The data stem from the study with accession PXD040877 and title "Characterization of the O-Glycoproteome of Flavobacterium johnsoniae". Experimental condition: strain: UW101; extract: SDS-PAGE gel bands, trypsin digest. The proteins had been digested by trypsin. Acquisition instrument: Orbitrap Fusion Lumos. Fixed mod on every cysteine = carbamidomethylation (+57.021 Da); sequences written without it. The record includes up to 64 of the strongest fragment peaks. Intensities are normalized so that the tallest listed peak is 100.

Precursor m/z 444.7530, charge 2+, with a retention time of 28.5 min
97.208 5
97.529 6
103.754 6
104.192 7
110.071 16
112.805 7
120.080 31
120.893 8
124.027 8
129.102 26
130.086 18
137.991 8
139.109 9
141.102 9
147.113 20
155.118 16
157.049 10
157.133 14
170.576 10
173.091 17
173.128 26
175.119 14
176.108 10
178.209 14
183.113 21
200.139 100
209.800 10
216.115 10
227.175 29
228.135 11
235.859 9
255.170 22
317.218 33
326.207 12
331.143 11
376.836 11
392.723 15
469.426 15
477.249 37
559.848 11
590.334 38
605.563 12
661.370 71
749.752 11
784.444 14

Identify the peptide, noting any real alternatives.
NLALCGIK - 99%

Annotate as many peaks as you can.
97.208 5 n/a
97.529 6 n/a
103.754 6 n/a
104.192 7 n/a
110.071 16 n/a
112.805 7 n/a
120.080 31 n/a
120.893 8 n/a
124.027 8 n/a
129.102 26 y1-H2O
130.086 18 y1-NH3
137.991 8 n/a
139.109 9 n/a
141.102 9 n/a
147.113 20 y1
155.118 16 n/a
157.049 10 n/a
157.133 14 n/a
170.576 10 n/a
173.091 17 n/a
173.128 26 n/a
175.119 14 n/a
176.108 10 n/a
178.209 14 n/a
183.113 21 n/a
200.139 100 a2
209.800 10 n/a
216.115 10 n/a
227.175 29 n/a
228.135 11 b2
235.859 9 n/a
255.170 22 n/a
317.218 33 y3
326.207 12 n/a
331.143 11 internal-LCG
376.836 11 n/a
392.723 15 n/a
469.426 15 n/a
477.249 37 y4
559.848 11 n/a
590.334 38 y5
605.563 12 n/a
661.370 71 y6
749.752 11 n/a
784.444 14 n/a

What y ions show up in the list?
y1, y3, y4, y5 and y6.

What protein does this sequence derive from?
Mannonate dehydratase (uxuA, A5FC71), residues 100 to 107.

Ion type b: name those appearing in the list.
b2.